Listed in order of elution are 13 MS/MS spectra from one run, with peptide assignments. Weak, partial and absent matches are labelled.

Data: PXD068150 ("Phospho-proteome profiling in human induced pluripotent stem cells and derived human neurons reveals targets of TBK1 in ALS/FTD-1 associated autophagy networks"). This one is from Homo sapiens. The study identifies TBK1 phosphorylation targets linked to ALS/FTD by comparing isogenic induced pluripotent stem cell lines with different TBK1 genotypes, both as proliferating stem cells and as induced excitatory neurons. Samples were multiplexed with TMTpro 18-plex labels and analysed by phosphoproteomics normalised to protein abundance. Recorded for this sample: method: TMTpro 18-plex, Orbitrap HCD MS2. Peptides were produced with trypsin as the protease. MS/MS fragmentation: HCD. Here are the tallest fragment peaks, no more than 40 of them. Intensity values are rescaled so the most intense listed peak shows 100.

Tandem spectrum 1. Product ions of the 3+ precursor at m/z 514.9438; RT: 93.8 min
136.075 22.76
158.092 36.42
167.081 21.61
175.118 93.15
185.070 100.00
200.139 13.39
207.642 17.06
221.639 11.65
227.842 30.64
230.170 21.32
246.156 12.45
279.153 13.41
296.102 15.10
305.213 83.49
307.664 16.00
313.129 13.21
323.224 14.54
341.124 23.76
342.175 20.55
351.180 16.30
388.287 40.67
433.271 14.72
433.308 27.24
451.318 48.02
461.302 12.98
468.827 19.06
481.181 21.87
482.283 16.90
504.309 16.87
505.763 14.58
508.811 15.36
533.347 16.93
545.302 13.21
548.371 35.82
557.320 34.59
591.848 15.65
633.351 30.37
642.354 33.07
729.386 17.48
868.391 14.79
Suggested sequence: (+304.21)-HN(+0.98)GSLSPGLEAR (0.99)
Modified residues: a TMTpro tag on the N-terminus and deamidation on N2
Calculated monoisotopic mass: 1541.8123 Da
Source protein: 182 kDa tankyrase-1-binding protein (TNKS1BP1, Q9C0C2)
Taxon: Homo sapiens
Order not shown by the fragments: G8-E10
Annotated peaks:
ion	m/z
y1	175.118
y2	246.156
y5	545.302
y6	642.354
y7	729.386
b1^2	221.639
b2^2	279.153
b3^2	307.664
b4^2	351.180
y1-NH3	158.092
b4-H2O^2	342.175
intact tag	305.213

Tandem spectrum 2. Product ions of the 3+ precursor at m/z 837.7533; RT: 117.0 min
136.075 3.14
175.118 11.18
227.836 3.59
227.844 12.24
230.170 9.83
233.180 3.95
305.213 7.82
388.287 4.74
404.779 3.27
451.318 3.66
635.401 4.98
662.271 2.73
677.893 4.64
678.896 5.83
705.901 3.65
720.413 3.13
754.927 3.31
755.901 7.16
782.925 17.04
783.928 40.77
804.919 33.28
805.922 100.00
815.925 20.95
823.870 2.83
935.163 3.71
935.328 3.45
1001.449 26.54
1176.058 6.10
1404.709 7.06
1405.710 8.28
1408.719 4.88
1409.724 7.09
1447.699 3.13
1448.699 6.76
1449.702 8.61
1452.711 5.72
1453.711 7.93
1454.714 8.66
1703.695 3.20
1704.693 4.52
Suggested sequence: (+304.21)-AK(+304.21)PC(+57.02)C(+57.02)AVDPIENEEDR (0.70) or other (0.30)
Annotated peaks:
ion	m/z
y1	175.118
y5	662.271
y8	1001.449
y14	1703.695
b2^2	404.779
b8^2	755.901
intact tag	305.213
y14 isotope	1704.693

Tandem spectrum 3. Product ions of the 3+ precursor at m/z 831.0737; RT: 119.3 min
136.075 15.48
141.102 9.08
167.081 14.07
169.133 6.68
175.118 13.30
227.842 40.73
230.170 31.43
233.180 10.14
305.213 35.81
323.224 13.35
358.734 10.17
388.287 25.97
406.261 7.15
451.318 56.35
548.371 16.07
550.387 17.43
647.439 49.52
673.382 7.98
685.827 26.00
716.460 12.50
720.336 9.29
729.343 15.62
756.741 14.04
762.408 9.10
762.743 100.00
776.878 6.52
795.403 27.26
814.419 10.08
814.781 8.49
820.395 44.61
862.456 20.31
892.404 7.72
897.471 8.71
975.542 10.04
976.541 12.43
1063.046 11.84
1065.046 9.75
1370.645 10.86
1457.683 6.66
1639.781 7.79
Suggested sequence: (+304.21)-TLFQAC(+57.02)TDEEAAVVQSC(+57.02)TR isolated at M+1 (0.45) or other (0.55)
Annotated peaks:
ion	m/z
y1	175.118
b1	406.261
b9	1370.645
intact tag	305.213

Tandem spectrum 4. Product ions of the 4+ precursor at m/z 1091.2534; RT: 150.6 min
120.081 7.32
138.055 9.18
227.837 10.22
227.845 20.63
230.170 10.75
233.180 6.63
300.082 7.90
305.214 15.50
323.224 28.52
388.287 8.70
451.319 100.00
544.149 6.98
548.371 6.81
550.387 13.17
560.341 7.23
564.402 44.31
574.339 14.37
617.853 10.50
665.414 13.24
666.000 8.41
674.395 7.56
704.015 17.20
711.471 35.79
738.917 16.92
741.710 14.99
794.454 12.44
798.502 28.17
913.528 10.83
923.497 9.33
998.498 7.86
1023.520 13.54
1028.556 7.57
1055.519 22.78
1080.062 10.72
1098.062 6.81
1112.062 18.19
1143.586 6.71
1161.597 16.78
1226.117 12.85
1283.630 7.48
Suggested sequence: (+304.21)-SK(+304.21)EGHSLEM(+15.99)ENENLVENGADS(+79.97)DEDDN(+0.98)SFLK(+304.21) (0.90)
Modified residues: a TMTpro tag on the N-terminus, a TMTpro tag on K2, oxidation on M9, phosphorylation on S21, deamidation on N26 and a TMTpro tag on K30
Calculated monoisotopic mass: 4360.9988 Da
Source protein: LIM domain and actin-binding protein 1 (LIMA1, Q9UHB6)
Taxon: Homo sapiens
Order not shown by the fragments: S1-H5, M9-E12, N17-E23
Annotated peaks:
ion	m/z
y1	451.319
y2	564.402
y3	711.471
y4	798.502
y5	913.528
y6	1028.556
y7	1143.586
b5^2	574.339
b6^2	617.853
b7^2	674.395
b8^2	738.917
b12^2	998.498
b12^3	666.000
b13^2	1055.519
b13^3	704.015
b14^2	1112.062
b14^3	741.710
b15^2	1161.597
b16^2	1226.117
imm(F)	120.081
intact tag	305.214

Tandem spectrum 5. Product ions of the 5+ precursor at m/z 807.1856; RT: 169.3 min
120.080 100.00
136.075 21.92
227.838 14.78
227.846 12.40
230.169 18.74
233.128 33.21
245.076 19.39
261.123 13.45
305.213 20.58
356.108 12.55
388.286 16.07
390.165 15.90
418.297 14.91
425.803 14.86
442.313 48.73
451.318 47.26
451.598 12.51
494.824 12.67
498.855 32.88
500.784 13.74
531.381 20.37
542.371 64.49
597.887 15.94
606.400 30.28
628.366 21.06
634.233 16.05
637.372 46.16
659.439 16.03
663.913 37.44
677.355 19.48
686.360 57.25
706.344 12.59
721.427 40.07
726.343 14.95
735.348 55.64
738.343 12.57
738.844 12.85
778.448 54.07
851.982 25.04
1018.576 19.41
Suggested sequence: (+304.21)-K(+304.21)LSS(+79.97)S(+79.97)S(+79.97)EPYEEDEFNDDQSIK(+304.21)K(+304.21) (0.30) or (+304.21)-K(+304.21)LS(+79.97)S(+79.97)SS(+79.97)EPYEEDEFNDDQSIK(+304.21)K(+304.21) (0.25) or (+304.21)-K(+304.21)LS(+79.97)SS(+79.97)S(+79.97)EPYEEDEFNDDQSIK(+304.21)K(+304.21) (0.20) or (+304.21)-K(+304.21)LS(+79.97)S(+79.97)S(+79.97)SEPYEEDEFNDDQSIK(+304.21)K(+304.21) (0.15)
The peaks do not settle the modification site.
Source protein: SWI/SNF-related matrix-associated actin-dependent regulator of chromatin subfamily A containing DEAD/H box 1 (SMARCAD1, Q9H4L7)
Taxon: Homo sapiens
Annotated peaks for the first candidate:
ion	m/z
y1	451.318
y2^2	442.313
y3^2	498.855
y4^2	542.371
y5^2	606.400
y6^2	663.913
y7^2	721.427
y8^2	778.448
y9^2	851.982
b2^2	425.803
y5-NH3^2	597.887
b7-H3PO4^2	735.348
int. PY-CO	233.128
int. ED	245.076
int. PY	261.123
int. EPY	390.165
int. PYEED	634.233
imm(F)	120.080
imm(Y)	136.075
intact tag	305.213

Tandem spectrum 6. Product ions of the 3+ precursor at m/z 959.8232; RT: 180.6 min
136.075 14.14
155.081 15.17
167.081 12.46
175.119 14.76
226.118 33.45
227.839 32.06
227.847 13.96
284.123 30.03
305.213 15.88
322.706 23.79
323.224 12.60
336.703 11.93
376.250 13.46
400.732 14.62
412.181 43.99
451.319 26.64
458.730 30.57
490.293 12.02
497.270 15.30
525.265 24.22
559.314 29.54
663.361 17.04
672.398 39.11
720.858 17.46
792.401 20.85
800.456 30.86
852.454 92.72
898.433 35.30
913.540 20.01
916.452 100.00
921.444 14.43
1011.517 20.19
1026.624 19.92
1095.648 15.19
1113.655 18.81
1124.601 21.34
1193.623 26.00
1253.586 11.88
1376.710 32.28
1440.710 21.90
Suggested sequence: (+304.21)-ANS(+79.97)LQLLSPQPGEQLPPEM(+15.99)TVAR isolated at M+1 (0.98)
Modified residues: a TMTpro tag on the N-terminus, phosphorylation on S3 and oxidation on M19
Calculated monoisotopic mass: 2875.4476 Da
Source protein: Cyclin-dependent kinase-like 5 (CDKL5, O76039)
Taxon: Homo sapiens
Order not shown by the fragments: S3-Q5, S8-Q10, P11-L15, P16-A22
Annotated peaks:
ion	m/z
y1	175.119
y8	916.452
y8^2	458.730
y13	1440.710
y13^2	720.858
b1	376.250
b2	490.293
b5	898.433
b6	1011.517
b7	1124.601
y8-CH4SO	852.454
y13-CH4SO	1376.710
b3-H3PO4	559.314
b4-H3PO4	672.398
b5-H3PO4	800.456
b6-H3PO4	913.540
b7-H3PO4	1026.624
b8-H3PO4	1113.655
b8-H2O	1193.623
int. PG	155.081
int. PQ	226.118
int. PGE	284.123
int. QPGE	412.181
int. PGEQL	525.265
intact tag	305.213

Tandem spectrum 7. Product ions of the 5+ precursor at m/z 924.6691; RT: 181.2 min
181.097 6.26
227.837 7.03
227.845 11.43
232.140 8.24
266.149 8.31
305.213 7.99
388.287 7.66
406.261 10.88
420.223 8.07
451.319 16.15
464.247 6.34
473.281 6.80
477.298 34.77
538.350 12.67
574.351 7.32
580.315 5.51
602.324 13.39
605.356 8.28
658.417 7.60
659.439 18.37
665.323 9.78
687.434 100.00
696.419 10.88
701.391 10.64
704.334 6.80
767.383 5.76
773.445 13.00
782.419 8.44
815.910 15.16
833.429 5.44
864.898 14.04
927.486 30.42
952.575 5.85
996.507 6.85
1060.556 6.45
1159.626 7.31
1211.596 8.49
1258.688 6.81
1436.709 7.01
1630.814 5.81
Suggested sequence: (+304.21)-TAPLPPASQTT(+79.97)PLQM(+15.99)ALNGK(+304.21)PAPPPQSQS(+79.97)PEVEQLGR isolated at M+1 (0.35) or (+304.21)-TAPLPPASQT(+79.97)TPLQM(+15.99)ALN(+0.98)GK(+304.21)PAPPPQSQS(+79.97)PEVEQLGR (0.25) or (+304.21)-TAPLPPAS(+79.97)QTTPLQM(+15.99)ALNGK(+304.21)PAPPPQSQS(+79.97)PEVEQLGR isolated at M+1 (0.15) or (+304.21)-TAPLPPASQT(+79.97)TPLQM(+15.99)ALNGK(+304.21)PAPPPQSQS(+79.97)PEVEQLGR isolated at M+1 (0.10) or other (0.15)
Source protein: Nuclear pore complex protein Nup98-Nup96 (NUP98, P52948)
Taxon: Homo sapiens
Annotated peaks for the first candidate:
ion	m/z
y2	232.140
y4	473.281
y5	602.324
y6	701.391
y8	927.486
y8^2	464.247
y15^2	864.898
b1	406.261
b2	477.298
b3	574.351
b4	687.434
b7	952.575
y9-H3PO4	996.507
y11-H3PO4	1211.596
y13-H3PO4	1436.709
y14-H3PO4^2	767.383
y15-H3PO4	1630.814
y15-H3PO4^2	815.910
a4	659.439
int. PPA	266.149
int. PPPQ	420.223
int. GK(+304.21)PA	658.417
intact tag	305.213

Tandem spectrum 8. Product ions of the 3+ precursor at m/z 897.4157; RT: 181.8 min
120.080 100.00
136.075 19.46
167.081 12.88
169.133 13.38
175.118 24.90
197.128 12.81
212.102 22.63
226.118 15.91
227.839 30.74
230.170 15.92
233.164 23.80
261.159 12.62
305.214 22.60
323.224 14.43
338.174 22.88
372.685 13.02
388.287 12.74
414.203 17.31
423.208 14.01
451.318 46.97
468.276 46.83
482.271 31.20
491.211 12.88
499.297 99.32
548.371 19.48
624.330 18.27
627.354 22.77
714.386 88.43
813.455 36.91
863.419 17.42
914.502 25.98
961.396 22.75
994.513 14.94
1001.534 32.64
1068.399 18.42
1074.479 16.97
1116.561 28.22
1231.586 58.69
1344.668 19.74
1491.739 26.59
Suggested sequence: (+304.21)-EK(+304.21)EEEEEEEEEEEETR (0.25) or (+304.21)-YLAEDSN(+0.98)M(+15.99)SVPSEPSSPQSSTR (0.20) or other (0.55)
Annotated peaks for the first candidate:
ion	m/z
y1	175.118
b5^2	627.354
intact tag	305.214

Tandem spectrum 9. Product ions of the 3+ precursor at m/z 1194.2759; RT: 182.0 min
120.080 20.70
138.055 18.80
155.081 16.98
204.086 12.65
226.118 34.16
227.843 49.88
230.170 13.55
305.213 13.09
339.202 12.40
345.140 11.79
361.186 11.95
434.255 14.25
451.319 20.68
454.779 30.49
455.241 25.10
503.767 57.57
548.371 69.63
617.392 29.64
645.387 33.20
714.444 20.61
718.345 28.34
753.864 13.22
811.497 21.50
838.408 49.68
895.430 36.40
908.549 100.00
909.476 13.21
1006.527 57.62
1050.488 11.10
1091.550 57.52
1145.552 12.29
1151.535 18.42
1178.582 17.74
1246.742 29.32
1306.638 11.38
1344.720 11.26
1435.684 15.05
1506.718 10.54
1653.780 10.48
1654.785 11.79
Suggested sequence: (+304.21)-ETSTN(+0.98)GPVSQEAFSVTGPAAPGALPPPS(+79.97)PK(+304.21) (0.90)
Modified residues: a TMTpro tag on the N-terminus, deamidation on N5, phosphorylation on S28 and a TMTpro tag on K30
Calculated monoisotopic mass: 3579.7995 Da
Source protein: Isoform 2 of E3 ubiquitin-protein ligase ZNF598 (ZNF598, Q86UK7-2)
Taxon: Homo sapiens
Order not shown by the fragments: T2-N5, P7-V8, S14-A20, P21-L24, P26-S28
Annotated peaks:
ion	m/z
y1	451.319
y2	548.371
y5	909.476
y5^2	455.241
y6	1006.527
y6^2	503.767
y10	1344.720
b1	434.255
b5	838.408
b6	895.430
b8	1091.550
b9	1178.582
b10	1306.638
b11	1435.684
b12	1506.718
b13	1653.780
y3-H3PO4	617.392
y4-H3PO4	714.444
y5-H3PO4	811.497
y6-H3PO4	908.549
y6-H3PO4^2	454.779
y10-H3PO4	1246.742
int. GP	155.081
int. GPA	226.118
int. PGAL	339.202
int. SQE	345.140
imm(F)	120.080
intact tag	305.213
b13 isotope	1654.785

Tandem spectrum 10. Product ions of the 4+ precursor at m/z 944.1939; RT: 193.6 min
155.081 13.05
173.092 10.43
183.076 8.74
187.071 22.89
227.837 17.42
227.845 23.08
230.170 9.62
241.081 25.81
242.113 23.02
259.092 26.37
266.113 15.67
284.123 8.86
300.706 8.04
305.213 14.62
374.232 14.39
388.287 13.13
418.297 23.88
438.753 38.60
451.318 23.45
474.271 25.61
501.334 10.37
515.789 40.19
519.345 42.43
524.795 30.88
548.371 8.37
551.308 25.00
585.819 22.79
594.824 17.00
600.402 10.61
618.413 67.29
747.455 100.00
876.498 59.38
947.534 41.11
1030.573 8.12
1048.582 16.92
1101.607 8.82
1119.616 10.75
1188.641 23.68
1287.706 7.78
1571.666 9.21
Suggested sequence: (+304.21)-LTVEEATAS(+79.97)VSEGGGLQGITM(+15.99)K(+304.21)DSDEEEEG isolated at M+1 (0.65) or (+304.21)-LTVEEATASVSEGGGLQGITM(+15.99)K(+304.21)DS(+79.97)DEEEEG isolated at M+1 (0.15) or (+304.21)-LTVEEATASVSEGGGLQGIT(+79.97)M(+15.99)K(+304.21)DSDEEEEG isolated at M+1 (0.05) or other (0.15)
The peaks do not settle the modification site.
Source protein: Calcium-dependent secretion activator 2 (CADPS2, Q86UW7)
Taxon: Homo sapiens
Annotated peaks for the first candidate:
ion	m/z
b1	418.297
b2	519.345
b3	618.413
b4	747.455
b5	876.498
b6	947.534
b7	1048.582
b8	1119.616
y2-H2O	187.071
y11-H2O	1571.666
b2-H2O	501.334
b3-H2O	600.402
b7-H2O	1030.573
b8-H2O	1101.607
b9-H3PO4	1188.641
b10-H3PO4	1287.706
int. AT-H2O	155.081
int. AT	173.092
int. EE-H2O	241.081
int. EE	259.092
intact tag	305.213

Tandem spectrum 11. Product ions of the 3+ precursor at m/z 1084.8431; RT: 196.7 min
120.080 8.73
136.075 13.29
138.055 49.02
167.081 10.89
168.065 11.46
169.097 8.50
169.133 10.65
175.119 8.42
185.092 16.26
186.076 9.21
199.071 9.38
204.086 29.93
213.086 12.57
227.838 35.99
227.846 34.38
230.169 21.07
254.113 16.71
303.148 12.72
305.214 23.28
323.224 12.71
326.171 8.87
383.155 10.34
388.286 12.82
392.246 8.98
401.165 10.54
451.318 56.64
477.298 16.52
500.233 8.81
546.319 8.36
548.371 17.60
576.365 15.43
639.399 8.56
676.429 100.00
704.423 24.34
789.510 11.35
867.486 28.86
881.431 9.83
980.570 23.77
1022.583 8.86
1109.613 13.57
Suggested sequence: (+304.21)-TAVQYIES(+79.97)SDSEEIETS(+79.97)ELPQK(+304.21) isolated at M+1 (0.15) or (+304.21)-TAVQYIESS(+79.97)DSEEIETS(+79.97)ELPQK(+304.21) isolated at M+1 (0.10) or (+304.21)-TAVQYIES(+79.97)SDSEEIET(+79.97)SELPQK(+304.21) isolated at M+1 (0.10) or (+304.21)-TAVQYIESSDS(+79.97)EEIETS(+79.97)ELPQK(+304.21) isolated at M+1 (0.10) or other (0.55)
The peaks do not settle the modification site.
Annotated peaks for the first candidate:
ion	m/z
y1	451.318
y3	676.429
y4	789.510
b2	477.298
b3	576.365
b4	704.423
b5	867.486
b6	980.570
b7	1109.613
a3	548.371
imm(Y)	136.075
intact tag	305.214

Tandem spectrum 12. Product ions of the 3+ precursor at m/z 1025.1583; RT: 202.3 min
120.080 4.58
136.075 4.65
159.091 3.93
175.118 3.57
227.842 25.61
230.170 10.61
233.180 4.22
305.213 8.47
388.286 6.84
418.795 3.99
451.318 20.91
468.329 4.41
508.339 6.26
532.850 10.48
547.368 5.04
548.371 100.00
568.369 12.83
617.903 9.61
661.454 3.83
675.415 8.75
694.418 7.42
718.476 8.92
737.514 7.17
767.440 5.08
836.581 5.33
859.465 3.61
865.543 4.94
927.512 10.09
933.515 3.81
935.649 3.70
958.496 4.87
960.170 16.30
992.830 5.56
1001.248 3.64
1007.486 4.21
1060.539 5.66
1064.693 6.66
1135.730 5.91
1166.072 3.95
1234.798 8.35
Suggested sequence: (+304.21)-K(+304.21)VVEAVNS(+79.97)DS(+79.97)DS(+79.97)EFGIPK(+304.21) (0.90)
Modified residues: a TMTpro tag on the N-terminus, a TMTpro tag on K1, phosphorylation on S8, phosphorylation on S10, phosphorylation on S12 and a TMTpro tag on K18
Calculated monoisotopic mass: 3072.4681 Da
Source protein: DNA topoisomerase 2-beta (TOP2B, Q02880)
Taxon: Homo sapiens
Order not shown by the fragments: N7-E13
Annotated peaks:
ion	m/z
y1	451.318
y2	548.371
y3	661.454
y4	718.476
y5	865.543
b1	737.514
b2	836.581
b2^2	418.795
b3	935.649
b3^2	468.329
b4	1064.693
b4^2	532.850
b5	1135.730
b5^2	568.369
b6	1234.798
b6^2	617.903
imm(F)	120.080
intact tag	305.213

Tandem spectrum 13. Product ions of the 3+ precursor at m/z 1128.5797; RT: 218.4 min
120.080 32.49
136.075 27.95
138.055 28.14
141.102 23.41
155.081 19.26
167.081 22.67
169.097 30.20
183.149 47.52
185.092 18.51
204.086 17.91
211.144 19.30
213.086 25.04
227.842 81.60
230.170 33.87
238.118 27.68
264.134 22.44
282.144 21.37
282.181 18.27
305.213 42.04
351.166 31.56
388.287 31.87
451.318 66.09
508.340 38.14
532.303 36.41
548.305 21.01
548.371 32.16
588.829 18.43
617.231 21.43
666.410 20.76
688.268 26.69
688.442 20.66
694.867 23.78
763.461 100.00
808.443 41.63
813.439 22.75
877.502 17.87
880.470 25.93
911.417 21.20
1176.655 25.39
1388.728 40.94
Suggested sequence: (+304.21)-EEGSLSDTEADAVSGQLPDPTTNPSAGK(+304.21) isolated at M+2 (0.90)
Modified residues: a TMTpro tag on the N-terminus and a TMTpro tag on K28
Calculated monoisotopic mass: 3380.6716 Da
Source protein: Leucine-rich repeat-containing protein 47 (LRRC47, Q8N1G4)
Taxon: Homo sapiens
Order not shown by the fragments: E1-L17, P18-D19, P20-T22, S25-A26
Annotated peaks:
ion	m/z
y1	451.318
y2	508.340
y4	666.410
y5	763.461
y6	877.502
y9	1176.655
y9^2	588.829
y11	1388.728
y11^2	694.867
intact tag	305.213